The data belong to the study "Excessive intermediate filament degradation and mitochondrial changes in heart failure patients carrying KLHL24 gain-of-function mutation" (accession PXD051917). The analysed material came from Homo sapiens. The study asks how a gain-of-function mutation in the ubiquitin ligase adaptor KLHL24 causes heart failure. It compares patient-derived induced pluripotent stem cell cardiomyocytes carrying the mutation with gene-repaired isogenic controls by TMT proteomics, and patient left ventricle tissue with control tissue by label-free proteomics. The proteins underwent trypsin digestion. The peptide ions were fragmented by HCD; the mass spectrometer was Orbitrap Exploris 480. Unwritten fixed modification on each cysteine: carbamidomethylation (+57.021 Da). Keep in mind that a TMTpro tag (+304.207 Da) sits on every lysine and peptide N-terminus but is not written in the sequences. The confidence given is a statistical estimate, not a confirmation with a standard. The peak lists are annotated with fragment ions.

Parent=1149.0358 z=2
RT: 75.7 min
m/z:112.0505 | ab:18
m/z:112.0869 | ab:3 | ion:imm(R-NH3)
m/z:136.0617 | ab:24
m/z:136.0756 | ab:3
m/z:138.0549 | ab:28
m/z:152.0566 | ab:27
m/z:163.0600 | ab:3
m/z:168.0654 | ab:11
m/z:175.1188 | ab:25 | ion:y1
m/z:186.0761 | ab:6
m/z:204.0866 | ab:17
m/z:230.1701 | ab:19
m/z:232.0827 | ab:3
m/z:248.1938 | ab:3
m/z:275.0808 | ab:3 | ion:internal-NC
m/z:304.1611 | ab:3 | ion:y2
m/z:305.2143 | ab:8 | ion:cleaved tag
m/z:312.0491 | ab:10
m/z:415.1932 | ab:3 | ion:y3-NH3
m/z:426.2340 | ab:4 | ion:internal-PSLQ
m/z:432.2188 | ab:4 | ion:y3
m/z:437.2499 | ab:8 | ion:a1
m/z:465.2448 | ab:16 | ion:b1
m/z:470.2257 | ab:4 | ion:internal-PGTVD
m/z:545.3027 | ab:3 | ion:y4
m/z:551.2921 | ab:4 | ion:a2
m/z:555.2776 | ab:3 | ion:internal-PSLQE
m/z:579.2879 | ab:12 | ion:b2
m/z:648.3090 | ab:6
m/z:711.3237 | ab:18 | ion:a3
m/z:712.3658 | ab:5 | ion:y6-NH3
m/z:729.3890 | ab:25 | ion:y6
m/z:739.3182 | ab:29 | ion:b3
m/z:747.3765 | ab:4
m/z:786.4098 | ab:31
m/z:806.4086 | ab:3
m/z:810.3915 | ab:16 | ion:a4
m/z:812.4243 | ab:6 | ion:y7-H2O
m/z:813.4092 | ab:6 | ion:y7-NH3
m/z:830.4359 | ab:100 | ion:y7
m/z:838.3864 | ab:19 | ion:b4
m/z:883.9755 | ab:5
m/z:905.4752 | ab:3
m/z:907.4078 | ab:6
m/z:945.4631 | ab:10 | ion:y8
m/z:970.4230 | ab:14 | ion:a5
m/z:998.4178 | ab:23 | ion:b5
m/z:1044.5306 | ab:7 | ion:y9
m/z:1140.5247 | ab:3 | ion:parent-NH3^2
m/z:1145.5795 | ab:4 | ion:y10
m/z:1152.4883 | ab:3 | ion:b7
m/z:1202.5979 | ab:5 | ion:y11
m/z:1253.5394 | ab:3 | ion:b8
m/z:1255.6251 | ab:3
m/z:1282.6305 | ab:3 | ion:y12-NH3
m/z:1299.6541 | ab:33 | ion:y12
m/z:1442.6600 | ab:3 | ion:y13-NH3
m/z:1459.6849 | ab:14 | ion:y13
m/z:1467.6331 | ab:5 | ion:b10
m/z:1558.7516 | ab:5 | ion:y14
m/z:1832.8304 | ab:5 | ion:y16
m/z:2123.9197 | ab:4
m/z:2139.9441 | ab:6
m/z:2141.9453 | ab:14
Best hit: CNCVCPGTVDTPSLQER (prob. 99%)
Chemical formula: C86[13C]7H154N26[15N]2O33S3
Calculated monoisotopic mass: 2296.0571 Da
Explained intensity: 65%
Bonds covered: 15 of 16
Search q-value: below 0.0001
Species: Homo sapiens